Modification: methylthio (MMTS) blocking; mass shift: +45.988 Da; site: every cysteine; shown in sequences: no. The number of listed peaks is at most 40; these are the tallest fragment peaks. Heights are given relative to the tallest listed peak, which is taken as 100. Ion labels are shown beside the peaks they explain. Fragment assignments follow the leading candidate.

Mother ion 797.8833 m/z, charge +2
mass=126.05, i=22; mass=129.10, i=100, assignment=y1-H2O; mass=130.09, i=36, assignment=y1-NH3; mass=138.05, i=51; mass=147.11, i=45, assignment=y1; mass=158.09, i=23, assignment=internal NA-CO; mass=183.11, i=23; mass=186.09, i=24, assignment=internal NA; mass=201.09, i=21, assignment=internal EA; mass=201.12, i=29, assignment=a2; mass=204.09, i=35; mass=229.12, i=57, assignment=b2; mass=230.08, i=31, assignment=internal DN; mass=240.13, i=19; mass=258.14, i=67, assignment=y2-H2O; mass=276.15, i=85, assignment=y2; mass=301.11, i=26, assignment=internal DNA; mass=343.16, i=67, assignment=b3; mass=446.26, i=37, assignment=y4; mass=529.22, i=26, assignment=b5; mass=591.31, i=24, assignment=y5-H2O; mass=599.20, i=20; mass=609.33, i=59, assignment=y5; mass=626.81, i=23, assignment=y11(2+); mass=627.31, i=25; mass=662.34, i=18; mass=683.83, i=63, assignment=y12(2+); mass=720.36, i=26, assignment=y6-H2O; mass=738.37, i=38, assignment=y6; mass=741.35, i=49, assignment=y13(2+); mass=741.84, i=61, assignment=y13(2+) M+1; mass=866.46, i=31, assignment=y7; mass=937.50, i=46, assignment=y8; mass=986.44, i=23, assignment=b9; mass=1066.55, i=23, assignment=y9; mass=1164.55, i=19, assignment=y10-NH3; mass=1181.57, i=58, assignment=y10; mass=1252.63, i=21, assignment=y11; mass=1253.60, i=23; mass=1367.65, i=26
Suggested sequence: IDNADEAKEYGIEK (prob. 0.99)
Modified residues: none; Elemental formula: C68H107N17O27; Calculated monoisotopic mass: 1593.7522 Da; Precursor error: -0.1 ppm; Explained intensity: 83%; Cleavages seen: 12 of 13; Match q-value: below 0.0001; Species: Diaphorina citri; Precursor neutral mass: 1593.752 Da; Order not fixed by the main ion series: G11-I12

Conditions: In terms of species, the sample is from Diaphorina citri. The enzyme used for digestion was trypsin. Run on Q Exactive.